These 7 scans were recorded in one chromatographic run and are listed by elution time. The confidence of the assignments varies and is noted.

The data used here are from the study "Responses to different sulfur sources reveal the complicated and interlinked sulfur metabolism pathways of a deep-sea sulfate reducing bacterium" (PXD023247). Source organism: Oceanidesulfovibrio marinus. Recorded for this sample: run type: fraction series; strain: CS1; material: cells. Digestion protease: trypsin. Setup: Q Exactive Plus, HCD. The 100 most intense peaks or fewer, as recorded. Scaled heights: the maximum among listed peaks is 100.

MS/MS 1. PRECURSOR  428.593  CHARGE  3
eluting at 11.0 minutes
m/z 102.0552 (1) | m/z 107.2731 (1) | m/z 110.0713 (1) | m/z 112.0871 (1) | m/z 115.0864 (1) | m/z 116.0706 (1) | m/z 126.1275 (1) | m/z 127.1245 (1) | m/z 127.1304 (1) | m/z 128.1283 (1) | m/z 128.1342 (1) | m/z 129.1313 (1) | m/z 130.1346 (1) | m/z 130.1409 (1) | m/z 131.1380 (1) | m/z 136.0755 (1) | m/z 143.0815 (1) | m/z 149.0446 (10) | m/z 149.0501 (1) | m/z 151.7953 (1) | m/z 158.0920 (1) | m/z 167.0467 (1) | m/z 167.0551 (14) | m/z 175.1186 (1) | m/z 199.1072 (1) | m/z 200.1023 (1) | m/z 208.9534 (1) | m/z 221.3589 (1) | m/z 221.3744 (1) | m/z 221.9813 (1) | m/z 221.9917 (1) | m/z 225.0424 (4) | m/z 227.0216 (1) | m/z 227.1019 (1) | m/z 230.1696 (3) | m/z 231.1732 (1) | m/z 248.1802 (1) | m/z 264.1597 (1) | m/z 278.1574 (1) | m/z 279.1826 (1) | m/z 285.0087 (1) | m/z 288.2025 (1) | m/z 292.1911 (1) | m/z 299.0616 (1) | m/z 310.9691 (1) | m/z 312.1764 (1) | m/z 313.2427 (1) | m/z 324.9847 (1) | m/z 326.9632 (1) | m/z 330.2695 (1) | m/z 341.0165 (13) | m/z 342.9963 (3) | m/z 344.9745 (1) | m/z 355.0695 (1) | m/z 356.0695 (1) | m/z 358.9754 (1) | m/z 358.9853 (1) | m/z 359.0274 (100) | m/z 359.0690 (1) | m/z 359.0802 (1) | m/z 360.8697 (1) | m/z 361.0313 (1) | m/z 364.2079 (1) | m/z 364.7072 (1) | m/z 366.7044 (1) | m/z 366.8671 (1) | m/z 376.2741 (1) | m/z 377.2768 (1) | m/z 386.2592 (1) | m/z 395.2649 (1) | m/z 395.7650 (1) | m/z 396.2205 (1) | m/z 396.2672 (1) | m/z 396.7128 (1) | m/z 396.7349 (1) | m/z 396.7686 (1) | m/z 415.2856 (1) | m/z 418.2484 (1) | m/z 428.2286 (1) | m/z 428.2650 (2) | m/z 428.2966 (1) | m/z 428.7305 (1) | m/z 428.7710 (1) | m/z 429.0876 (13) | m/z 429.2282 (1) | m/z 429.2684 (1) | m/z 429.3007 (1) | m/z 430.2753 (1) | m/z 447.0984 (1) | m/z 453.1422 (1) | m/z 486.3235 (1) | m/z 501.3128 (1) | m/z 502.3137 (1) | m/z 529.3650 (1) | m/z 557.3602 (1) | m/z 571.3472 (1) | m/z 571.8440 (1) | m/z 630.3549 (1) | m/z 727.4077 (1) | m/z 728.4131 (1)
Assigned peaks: 175.1186 = y1 +R, 501.3128 = y5, 630.3549 = y6 +E, 727.4077 = y7 +P, 364.2079 = y7^2, 571.3472 = y9^2 +GK[TMT6plex], 143.0815 = b2 +AA, 200.1023 = b3 +G, 557.3602 = b4 +K[TMT6plex], 279.1826 = b4^2, 158.0920 = y1-NH3, 115.0864 = a2, 529.3650 = a4, 102.0552 = E immonium, 112.0871 = R-NH3 immonium, 230.1696 = whole tag, 126.1275 = reporter ion, 127.1245 = reporter ion, 127.1304 = reporter ion, 128.1283 = reporter ion, 128.1342 = reporter ion, 129.1313 = reporter ion, 130.1346 = reporter ion, 130.1409 = reporter ion, 131.1380 = reporter ion, 231.1732 = whole tag iso1, 364.7072 = y7^2 iso1, 502.3137 = y5 iso1, 571.8440 = y9^2 iso1, 728.4131 = y7 iso1
Assignment: AAGK[TMT6plex]PEAGVVR (prob. 0.60); another sequence or form (prob. 0.40)

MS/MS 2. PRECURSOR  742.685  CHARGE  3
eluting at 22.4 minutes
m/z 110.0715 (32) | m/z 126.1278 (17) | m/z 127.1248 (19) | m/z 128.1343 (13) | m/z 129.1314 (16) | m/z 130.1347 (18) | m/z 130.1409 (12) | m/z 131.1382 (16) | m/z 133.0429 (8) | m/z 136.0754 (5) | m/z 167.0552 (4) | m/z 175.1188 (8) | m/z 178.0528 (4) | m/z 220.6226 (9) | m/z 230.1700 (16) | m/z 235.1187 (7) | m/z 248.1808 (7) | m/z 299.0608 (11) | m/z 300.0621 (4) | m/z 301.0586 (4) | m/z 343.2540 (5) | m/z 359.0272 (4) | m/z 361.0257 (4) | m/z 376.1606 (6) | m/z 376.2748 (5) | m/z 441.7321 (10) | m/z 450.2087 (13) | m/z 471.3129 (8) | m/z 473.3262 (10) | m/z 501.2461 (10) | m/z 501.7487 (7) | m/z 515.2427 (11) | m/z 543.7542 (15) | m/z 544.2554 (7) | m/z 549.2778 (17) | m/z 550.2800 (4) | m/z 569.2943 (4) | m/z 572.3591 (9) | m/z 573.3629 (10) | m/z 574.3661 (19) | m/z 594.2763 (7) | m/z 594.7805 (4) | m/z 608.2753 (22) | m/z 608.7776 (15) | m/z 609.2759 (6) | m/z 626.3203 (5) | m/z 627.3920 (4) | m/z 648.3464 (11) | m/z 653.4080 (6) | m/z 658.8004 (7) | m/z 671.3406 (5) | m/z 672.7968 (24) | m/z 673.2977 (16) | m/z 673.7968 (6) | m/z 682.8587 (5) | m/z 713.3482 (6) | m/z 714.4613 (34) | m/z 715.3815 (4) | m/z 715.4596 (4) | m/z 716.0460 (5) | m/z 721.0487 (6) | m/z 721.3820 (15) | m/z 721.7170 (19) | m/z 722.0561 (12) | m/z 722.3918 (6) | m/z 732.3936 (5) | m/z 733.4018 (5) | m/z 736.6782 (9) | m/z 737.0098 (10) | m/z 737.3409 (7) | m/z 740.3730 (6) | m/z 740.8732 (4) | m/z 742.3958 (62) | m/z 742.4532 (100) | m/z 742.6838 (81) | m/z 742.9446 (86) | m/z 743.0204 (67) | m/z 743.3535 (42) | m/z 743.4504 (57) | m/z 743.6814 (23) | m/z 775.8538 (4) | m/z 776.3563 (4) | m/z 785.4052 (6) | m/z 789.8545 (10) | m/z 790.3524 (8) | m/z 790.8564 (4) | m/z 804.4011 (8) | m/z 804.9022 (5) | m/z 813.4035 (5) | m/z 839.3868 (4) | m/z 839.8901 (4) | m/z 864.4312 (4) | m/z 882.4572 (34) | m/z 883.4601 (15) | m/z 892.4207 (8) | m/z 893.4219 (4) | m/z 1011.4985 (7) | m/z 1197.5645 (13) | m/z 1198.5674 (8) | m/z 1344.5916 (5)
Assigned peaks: 175.1188 = y1 +R, 450.2087 = y3 +GW[Dioxidation], 549.2778 = y4 +V, 648.3464 = y5 +V, 785.4052 = y6 +H, 882.4572 = y7 +P, 441.7321 = y7^2, 1011.4985 = y8 +E, 1197.5645 = y10 +GE, 471.3129 = b3 +[TMT6plex]-GLA, 572.3591 = b4 +T, 732.3936 = b5 +C[Carbamidomethyl], 892.4207 = b6 +C[Carbamidomethyl], 515.2427 = b7^2 +H, 543.7542 = b8^2 +G, 608.2753 = b9^2 +E, 1344.5916 = b10 +E, 672.7968 = b10^2, 789.8545 = b12^2 +PH, 839.3868 = b13^2 +V, 376.1606 = y2-NH3, 864.4312 = a6, 736.6782 = precursor-H2O^3, 742.6838 = precursor^3, 235.1187 = int(PH), 110.0715 = H immonium, 133.0429 = C(cam) immonium, 230.1700 = whole tag, 126.1278 = reporter ion, 127.1248 = reporter ion, 128.1343 = reporter ion, 129.1314 = reporter ion, 130.1347 = reporter ion, 130.1409 = reporter ion, 131.1382 = reporter ion, 544.2554 = b8^2 iso1, 550.2800 = y4 iso1, 608.7776 = b9^2 iso1, 609.2759 = b9^2 iso2, 673.2977 = b10^2 iso1, 673.7968 = b10^2 iso2, 737.0098 = precursor-H2O^3 iso1, 737.3409 = precursor-H2O^3 iso2, 743.0204 = precursor^3 iso1, 743.3535 = precursor^3 iso2, 743.6814 = precursor^3 iso3, 790.3524 = b12^2 iso1, 790.8564 = b12^2 iso2, 839.8901 = b13^2 iso1, 883.4601 = y7 iso1, 893.4219 = b6 iso1, 1198.5674 = y10 iso1
Assignment: [TMT6plex]-GLATC[Carbamidomethyl]C[Carbamidomethyl]HGEEPHVVGW[Dioxidation]R (prob. 0.90)

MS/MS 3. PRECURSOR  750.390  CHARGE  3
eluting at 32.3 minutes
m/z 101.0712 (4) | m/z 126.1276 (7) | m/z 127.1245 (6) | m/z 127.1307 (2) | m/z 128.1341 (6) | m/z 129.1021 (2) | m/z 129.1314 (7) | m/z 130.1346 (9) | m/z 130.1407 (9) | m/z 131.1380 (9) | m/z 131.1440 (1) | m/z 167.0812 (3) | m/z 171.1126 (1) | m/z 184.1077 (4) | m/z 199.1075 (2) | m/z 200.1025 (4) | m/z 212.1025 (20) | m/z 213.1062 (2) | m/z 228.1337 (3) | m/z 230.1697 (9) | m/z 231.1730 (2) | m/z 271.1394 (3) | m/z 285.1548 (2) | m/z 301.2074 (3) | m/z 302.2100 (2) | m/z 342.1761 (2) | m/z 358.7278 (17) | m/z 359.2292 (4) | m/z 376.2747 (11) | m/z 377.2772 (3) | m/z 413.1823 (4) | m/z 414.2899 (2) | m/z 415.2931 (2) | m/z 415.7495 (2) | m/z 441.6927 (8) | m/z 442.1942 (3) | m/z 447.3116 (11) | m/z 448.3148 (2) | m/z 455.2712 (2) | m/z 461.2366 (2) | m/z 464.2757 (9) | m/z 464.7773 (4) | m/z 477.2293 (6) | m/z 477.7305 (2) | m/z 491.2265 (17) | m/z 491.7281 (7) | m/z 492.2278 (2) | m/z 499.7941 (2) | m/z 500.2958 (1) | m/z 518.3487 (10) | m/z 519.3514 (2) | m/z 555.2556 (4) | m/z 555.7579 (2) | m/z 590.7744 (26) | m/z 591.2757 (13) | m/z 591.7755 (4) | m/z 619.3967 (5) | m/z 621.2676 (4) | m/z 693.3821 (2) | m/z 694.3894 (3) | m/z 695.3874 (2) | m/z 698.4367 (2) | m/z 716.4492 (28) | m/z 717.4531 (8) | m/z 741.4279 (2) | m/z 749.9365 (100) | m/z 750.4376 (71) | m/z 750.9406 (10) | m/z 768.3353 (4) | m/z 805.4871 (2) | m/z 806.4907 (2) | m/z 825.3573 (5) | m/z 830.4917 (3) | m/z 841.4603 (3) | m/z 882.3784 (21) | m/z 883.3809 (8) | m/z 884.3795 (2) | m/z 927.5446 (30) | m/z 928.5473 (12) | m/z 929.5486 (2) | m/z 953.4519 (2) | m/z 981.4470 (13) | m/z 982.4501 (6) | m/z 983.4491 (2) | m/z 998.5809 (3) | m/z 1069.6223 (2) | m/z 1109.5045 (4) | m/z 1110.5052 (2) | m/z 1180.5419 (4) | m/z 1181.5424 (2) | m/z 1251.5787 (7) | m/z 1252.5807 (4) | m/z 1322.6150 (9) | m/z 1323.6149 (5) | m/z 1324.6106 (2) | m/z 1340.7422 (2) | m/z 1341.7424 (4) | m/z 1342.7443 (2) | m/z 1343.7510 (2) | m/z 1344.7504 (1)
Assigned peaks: 376.2747 = y1 +K[TMT6plex], 447.3116 = y2 +A, 518.3487 = y3 +A, 619.3967 = y4 +T, 716.4492 = y5 +P, 358.7278 = y5^2, 830.4917 = y6 +N, 415.7495 = y6^2, 927.5446 = y7 +P, 464.2757 = y7^2, 998.5809 = y8 +A, 499.7941 = y8^2, 1069.6223 = y9 +A, 461.2366 = b2 +[TMT6plex]-C[Carbamidomethyl]A, 621.2676 = b3 +C[Carbamidomethyl], 768.3353 = b4 +F, 825.3573 = b5 +G, 882.3784 = b6 +G, 981.4470 = b7 +V, 1109.5045 = b8 +Q, 1180.5419 = b9 +A, 1251.5787 = b10 +A, 1322.6150 = b11 +A, 698.4367 = y5-H2O, 455.2712 = y7-H2O^2, 953.4519 = a7, 171.1126 = int(PT-CO), 184.1077 = int(PN-CO), 199.1075 = int(PT), 200.1025 = int(QA), 212.1025 = int(PN), 228.1337 = int(VQ), 271.1394 = int(QAA), 285.1548 = int(GVQ), 342.1761 = int(GGVQ), 101.0712 = Q immonium, 230.1697 = whole tag, 126.1276 = reporter ion, 127.1245 = reporter ion, 127.1307 = reporter ion, 128.1341 = reporter ion, 129.1314 = reporter ion, 130.1346 = reporter ion, 130.1407 = reporter ion, 131.1380 = reporter ion, 131.1440 = reporter ion, 213.1062 = int(PN) iso1, 231.1730 = whole tag iso1, 359.2292 = y5^2 iso1, 377.2772 = y1 iso1, 448.3148 = y2 iso1, 464.7773 = y7^2 iso1, 500.2958 = y8^2 iso1, 519.3514 = y3 iso1, 717.4531 = y5 iso1, 883.3809 = b6 iso1, 884.3795 = b6 iso2, 928.5473 = y7 iso1, 929.5486 = y7 iso2, 982.4501 = b7 iso1, 983.4491 = b7 iso2, 1110.5052 = b8 iso1, 1181.5424 = b9 iso1, 1252.5807 = b10 iso1, 1323.6149 = b11 iso1, 1324.6106 = b11 iso2
Assignment: [TMT6plex]-C[Carbamidomethyl]AC[Carbamidomethyl]FGGVQAAAPNPTAAK[TMT6plex] (prob. 0.99)

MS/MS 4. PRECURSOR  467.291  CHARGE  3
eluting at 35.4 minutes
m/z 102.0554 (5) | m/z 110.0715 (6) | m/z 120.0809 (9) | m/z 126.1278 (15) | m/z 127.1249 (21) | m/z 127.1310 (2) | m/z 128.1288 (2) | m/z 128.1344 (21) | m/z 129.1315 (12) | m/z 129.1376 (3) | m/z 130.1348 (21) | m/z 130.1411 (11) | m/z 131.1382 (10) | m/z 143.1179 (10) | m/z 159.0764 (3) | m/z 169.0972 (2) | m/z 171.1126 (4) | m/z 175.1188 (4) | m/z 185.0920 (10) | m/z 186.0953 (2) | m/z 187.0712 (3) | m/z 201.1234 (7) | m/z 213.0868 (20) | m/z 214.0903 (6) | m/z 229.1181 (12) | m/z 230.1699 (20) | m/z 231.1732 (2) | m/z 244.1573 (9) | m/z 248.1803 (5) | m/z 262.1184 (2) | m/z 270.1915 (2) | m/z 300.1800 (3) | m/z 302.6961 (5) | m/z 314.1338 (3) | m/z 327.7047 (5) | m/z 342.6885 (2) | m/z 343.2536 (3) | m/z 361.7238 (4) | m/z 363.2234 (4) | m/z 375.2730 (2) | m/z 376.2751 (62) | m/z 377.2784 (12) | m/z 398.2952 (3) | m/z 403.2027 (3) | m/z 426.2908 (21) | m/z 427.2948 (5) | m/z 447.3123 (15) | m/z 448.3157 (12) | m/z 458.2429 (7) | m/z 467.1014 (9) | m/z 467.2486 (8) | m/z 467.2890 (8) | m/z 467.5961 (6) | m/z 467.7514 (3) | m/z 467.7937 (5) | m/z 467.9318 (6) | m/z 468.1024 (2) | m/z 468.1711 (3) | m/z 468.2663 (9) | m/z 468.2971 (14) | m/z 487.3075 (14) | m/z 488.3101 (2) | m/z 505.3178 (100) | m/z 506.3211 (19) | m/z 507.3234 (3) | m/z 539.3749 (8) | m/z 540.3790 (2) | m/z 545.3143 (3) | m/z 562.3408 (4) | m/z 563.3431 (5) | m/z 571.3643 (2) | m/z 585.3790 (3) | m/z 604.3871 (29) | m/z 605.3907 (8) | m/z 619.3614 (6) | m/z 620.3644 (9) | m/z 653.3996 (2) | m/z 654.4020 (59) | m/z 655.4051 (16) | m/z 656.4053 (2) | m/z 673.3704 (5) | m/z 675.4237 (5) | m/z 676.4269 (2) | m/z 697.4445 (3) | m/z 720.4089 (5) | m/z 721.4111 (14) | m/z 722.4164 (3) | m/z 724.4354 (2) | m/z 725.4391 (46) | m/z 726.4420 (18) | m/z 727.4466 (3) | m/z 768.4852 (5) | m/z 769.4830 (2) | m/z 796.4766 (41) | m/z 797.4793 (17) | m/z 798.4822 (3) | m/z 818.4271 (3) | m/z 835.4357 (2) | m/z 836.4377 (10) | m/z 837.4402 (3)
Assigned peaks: 376.2751 = y1 +K[TMT6plex], 505.3178 = y2 +E, 604.3871 = y3 +V, 302.6961 = y3^2, 675.4237 = y4 +A, 426.2908 = b2 +[TMT6plex]-PV, 539.3749 = b3 +I, 654.4020 = b4 +D, 725.4391 = b5 +A, 796.4766 = b6 +A, 487.3075 = y2-H2O, 244.1573 = y2-H2O^2, 398.2952 = a2, 697.4445 = a5, 768.4852 = a6, 467.2890 = precursor^3, 143.1179 = int(AV-CO), 159.0764 = int(DA-CO), 171.1126 = int(AV), 187.0712 = int(DA), 201.1234 = int(ID-CO), 229.1181 = int(ID), 102.0554 = E immonium, 230.1699 = whole tag, 126.1278 = reporter ion, 127.1249 = reporter ion, 127.1310 = reporter ion, 128.1288 = reporter ion, 128.1344 = reporter ion, 129.1315 = reporter ion, 129.1376 = reporter ion, 130.1348 = reporter ion, 130.1411 = reporter ion, 131.1382 = reporter ion, 231.1732 = whole tag iso1, 377.2784 = y1 iso1, 427.2948 = b2 iso1, 488.3101 = y2-H2O iso1, 506.3211 = y2 iso1, 507.3234 = y2 iso2, 540.3790 = b3 iso1, 605.3907 = y3 iso1, 655.4051 = b4 iso1, 656.4053 = b4 iso2, 676.4269 = y4 iso1, 726.4420 = b5 iso1, 727.4466 = b5 iso2, 769.4830 = a6 iso1, 797.4793 = b6 iso1, 798.4822 = b6 iso2
Assignment: [TMT6plex]-PVIDAAVEK[TMT6plex] (prob. 0.99)

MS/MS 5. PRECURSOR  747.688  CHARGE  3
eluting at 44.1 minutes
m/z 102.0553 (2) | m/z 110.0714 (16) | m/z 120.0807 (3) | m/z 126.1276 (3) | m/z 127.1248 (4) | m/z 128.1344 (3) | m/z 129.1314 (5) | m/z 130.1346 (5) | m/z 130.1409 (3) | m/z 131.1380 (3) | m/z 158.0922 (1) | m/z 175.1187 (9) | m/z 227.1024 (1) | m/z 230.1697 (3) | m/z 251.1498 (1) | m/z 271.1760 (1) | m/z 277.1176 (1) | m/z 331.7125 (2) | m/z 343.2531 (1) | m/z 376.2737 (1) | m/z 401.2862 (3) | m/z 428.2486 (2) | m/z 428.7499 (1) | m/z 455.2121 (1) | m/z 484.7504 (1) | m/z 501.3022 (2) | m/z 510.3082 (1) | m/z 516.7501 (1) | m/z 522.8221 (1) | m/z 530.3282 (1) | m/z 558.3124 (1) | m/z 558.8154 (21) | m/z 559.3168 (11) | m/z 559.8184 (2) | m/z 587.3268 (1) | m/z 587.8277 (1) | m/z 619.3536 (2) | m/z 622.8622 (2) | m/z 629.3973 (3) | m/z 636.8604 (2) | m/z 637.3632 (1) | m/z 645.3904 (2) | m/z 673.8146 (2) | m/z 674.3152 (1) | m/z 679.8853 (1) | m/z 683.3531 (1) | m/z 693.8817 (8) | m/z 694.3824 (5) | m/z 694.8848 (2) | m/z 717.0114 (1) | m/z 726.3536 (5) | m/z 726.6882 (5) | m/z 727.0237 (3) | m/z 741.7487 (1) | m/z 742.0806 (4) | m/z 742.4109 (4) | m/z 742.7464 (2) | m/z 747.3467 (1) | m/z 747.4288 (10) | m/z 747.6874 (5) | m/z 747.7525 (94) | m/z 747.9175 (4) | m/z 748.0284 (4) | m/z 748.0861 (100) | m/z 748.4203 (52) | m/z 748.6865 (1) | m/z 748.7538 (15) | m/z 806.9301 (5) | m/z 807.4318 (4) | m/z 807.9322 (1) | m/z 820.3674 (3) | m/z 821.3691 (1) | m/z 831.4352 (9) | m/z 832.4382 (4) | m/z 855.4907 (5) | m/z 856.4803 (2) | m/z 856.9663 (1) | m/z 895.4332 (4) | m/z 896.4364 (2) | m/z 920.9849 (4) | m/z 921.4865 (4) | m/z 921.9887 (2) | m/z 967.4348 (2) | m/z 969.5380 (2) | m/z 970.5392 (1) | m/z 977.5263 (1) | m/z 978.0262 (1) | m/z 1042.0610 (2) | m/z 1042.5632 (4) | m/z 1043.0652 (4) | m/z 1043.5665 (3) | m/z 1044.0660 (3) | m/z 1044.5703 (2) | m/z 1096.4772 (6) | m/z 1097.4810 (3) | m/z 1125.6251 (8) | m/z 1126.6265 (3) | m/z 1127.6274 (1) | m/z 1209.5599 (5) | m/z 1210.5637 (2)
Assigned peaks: 175.1187 = y1 +R, 683.3531 = y5, 895.4332 = y7 +PD, 516.7501 = y8^2 +H, 820.3674 = b4, 967.4348 = b5 +F, 1096.4772 = b6 +E, 1209.5599 = b7 +L, 673.8146 = b8^2 +H, 158.0922 = y1-NH3, 619.3536 = y5-CH4SO, 831.4352 = y7-CH4SO, 484.7504 = y8-CH4SO^2, 726.3536 = precursor-CH4SO^3, 747.6874 = precursor^3, 102.0553 = E immonium, 110.0714 = H immonium, 120.0807 = F immonium, 230.1697 = whole tag, 126.1276 = reporter ion, 127.1248 = reporter ion, 128.1344 = reporter ion, 129.1314 = reporter ion, 130.1346 = reporter ion, 130.1409 = reporter ion, 131.1380 = reporter ion, 674.3152 = b8^2 iso1, 726.6882 = precursor-CH4SO^3 iso1, 727.0237 = precursor-CH4SO^3 iso2, 748.0284 = precursor^3 iso1, 821.3691 = b4 iso1, 832.4382 = y7-CH4SO iso1, 896.4364 = y7 iso1, 1097.4810 = b6 iso1, 1210.5637 = b7 iso1
Assignment: [TMT6plex]-W[Dioxidation]NEEFELHPDTIFM[Oxidation]R (prob. 0.85); another sequence or form (prob. 0.15)

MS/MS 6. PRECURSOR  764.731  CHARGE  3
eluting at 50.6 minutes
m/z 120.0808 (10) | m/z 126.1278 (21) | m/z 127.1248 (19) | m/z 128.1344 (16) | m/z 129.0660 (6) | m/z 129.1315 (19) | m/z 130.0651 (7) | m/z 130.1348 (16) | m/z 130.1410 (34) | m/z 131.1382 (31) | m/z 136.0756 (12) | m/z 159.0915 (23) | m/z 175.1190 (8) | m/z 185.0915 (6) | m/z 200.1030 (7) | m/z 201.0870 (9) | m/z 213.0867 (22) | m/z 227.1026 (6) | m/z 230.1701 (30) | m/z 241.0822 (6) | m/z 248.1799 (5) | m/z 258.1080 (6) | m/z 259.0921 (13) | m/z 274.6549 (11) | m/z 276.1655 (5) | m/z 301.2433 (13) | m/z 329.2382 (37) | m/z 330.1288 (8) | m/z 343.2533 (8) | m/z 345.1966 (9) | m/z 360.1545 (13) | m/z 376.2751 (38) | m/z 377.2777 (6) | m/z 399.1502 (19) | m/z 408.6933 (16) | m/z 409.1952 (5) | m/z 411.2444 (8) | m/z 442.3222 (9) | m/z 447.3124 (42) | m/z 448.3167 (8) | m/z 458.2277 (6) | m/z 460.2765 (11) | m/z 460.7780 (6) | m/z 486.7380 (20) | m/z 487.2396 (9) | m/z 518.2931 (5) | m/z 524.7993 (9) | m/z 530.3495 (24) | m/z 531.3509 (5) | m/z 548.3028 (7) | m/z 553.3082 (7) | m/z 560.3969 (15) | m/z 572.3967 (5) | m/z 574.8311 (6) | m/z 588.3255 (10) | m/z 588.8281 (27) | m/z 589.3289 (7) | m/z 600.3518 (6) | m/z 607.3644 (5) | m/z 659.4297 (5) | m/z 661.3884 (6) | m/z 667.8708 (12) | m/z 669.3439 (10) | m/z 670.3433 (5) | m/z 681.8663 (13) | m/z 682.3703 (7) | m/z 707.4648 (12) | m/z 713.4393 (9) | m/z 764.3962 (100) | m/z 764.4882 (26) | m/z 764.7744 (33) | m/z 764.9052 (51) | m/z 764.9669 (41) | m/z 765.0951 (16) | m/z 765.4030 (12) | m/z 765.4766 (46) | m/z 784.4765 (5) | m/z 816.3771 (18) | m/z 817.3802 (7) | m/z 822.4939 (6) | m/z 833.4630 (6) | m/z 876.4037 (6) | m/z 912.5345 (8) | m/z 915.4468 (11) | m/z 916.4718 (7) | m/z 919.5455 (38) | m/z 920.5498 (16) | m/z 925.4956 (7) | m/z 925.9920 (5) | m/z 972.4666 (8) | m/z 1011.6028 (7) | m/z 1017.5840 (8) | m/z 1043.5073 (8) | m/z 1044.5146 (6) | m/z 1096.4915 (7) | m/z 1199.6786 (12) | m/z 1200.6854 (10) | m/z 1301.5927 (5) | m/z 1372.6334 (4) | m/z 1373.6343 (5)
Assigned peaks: 376.2751 = y1 +K[TMT6plex], 447.3124 = y2 +A, 560.3969 = y3 +L, 707.4648 = y4 +F, 822.4939 = y5 +D, 919.5455 = y6 +P, 460.2765 = y6^2, 669.3439 = b3 +[TMT6plex]-YEF, 816.3771 = b4 +M[Oxidation], 915.4468 = b5 +V, 972.4666 = b6 +G, 1043.5073 = b7 +A, 1301.5927 = b9 +EE, 1372.6334 = b10 +A, 764.3962 = precursor^3, 258.1080 = int(GAE), 330.1288 = int(AEE), 360.1545 = int(PDF), 120.0808 = F immonium, 136.0756 = Y immonium, 230.1701 = whole tag, 126.1278 = reporter ion, 127.1248 = reporter ion, 128.1344 = reporter ion, 129.1315 = reporter ion, 130.1348 = reporter ion, 130.1410 = reporter ion, 131.1382 = reporter ion, 377.2777 = y1 iso1, 448.3167 = y2 iso1, 460.7780 = y6^2 iso1, 670.3433 = b3 iso1, 817.3802 = b4 iso1, 920.5498 = y6 iso1, 1044.5146 = b7 iso1, 1373.6343 = b10 iso1
Assignment: [TMT6plex]-YEFM[Oxidation]VGAEEAPDFLAK[TMT6plex] selected as M+1 (prob. 0.99)

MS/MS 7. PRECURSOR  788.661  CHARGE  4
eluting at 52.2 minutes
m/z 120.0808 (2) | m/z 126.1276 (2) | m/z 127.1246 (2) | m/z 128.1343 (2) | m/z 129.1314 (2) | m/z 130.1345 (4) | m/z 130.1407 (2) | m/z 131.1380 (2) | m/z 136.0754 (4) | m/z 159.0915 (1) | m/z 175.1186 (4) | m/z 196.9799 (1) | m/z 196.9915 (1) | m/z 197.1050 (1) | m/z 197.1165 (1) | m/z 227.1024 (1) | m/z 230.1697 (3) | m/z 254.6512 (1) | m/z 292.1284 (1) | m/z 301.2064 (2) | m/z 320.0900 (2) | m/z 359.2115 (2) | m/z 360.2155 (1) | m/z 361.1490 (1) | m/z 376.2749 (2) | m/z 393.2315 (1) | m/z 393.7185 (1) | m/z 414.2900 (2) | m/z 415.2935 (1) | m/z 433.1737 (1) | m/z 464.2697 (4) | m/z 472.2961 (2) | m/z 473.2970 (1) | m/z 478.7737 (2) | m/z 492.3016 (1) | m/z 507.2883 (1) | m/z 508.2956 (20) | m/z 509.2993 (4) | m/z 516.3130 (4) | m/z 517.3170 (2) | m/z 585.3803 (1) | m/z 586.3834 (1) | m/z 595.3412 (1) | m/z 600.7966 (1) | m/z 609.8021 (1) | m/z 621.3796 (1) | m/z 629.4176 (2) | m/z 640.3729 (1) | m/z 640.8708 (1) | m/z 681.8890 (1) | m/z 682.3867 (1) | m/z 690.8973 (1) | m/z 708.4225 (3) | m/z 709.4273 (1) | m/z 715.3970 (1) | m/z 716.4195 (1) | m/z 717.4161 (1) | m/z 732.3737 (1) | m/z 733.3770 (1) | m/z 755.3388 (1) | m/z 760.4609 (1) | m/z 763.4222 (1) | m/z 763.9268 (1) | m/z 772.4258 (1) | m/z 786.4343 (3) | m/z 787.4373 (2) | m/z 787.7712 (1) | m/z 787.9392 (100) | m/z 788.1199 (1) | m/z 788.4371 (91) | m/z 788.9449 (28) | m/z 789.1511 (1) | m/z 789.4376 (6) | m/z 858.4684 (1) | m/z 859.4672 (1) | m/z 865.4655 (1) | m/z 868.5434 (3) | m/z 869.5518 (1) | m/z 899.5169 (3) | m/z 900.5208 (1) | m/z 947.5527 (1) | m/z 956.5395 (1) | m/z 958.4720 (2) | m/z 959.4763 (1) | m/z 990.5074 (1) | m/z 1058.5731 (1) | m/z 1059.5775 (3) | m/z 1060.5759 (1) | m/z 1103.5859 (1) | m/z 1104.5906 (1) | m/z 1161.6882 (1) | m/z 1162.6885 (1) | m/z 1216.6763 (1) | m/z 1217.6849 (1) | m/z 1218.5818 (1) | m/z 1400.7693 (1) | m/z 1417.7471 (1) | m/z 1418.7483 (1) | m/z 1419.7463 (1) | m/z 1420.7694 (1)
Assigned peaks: none made
Assignment: unassigned